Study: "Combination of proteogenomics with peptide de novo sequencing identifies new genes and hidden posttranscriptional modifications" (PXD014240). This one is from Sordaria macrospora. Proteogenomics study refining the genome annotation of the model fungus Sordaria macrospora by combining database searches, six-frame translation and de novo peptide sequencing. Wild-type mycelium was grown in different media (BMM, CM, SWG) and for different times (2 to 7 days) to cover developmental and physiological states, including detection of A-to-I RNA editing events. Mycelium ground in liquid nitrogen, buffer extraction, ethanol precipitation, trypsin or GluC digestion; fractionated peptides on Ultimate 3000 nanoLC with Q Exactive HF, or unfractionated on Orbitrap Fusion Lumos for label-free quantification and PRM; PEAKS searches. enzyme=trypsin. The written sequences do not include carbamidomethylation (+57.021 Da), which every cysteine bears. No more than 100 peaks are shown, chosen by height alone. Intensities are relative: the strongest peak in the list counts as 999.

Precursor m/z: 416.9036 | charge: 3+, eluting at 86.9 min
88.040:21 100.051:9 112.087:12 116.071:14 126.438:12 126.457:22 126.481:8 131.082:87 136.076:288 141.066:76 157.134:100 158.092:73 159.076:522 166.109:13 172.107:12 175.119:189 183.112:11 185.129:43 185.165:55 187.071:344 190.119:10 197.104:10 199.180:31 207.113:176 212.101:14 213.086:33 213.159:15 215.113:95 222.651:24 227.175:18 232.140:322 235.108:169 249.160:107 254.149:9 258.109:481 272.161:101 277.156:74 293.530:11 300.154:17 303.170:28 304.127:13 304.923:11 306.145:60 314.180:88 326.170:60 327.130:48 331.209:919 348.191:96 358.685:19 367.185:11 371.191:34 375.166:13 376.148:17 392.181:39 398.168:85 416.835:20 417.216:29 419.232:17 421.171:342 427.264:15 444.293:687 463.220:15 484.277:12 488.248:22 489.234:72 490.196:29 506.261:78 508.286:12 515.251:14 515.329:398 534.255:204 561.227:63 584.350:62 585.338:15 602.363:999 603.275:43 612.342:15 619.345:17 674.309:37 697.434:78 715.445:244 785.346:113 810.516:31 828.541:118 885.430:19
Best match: DAAYLLSAIVGR (firm)
Elemental formula: C56H93N15O17 | Precursor mass error: +1.3 ppm | Backbone bonds with an ion: 10 of 11 | Observed mass: 1247.689 Da | Order not fixed by the main ion series: D1-A2
Peaks accounted for: 602.363 [y6]; 331.209 [y3]; 444.293 [y4]; 159.076 [a2]; 258.109 [b3]; 515.329 [y5]; 187.071 [b2]; 421.171 [b4]; 232.140 [y2]; 136.076 [immonium Y]; 715.445 [y7]; 534.255 [b5]; 175.119 [y1]; 207.113 [internal-AY-CO]; 235.108 [internal-AY]; 249.160 [internal-YL-CO]; 272.161 [internal-LSA]; 157.134 [internal-AI-CO]; 348.191 [internal-AYL]; 215.113 [y2-NH3]; 314.180 [y3-NH3]; 697.434 [y7-H2O]; 506.261 [a5]; 277.156 [internal-YL]; 158.092 [y1-NH3]; 584.350 [y6-H2O]; 306.145 [internal-AAY]; 185.165 [internal-IV-CO]; 185.129 [internal-AI]; 810.516 [y8-H2O]; 199.180 [internal-LL-CO]; 222.651 [y4++]; 88.040 [a1]; 227.175 [internal-LL]; 419.232 [internal-AAYL]; 213.159 [internal-IV]; 427.264 [y4-NH3]; 585.338 [y6-NH3]; 166.109 [y3++]; 112.087 [immonium R-NH3]; 254.149 [internal-LSA-H2O]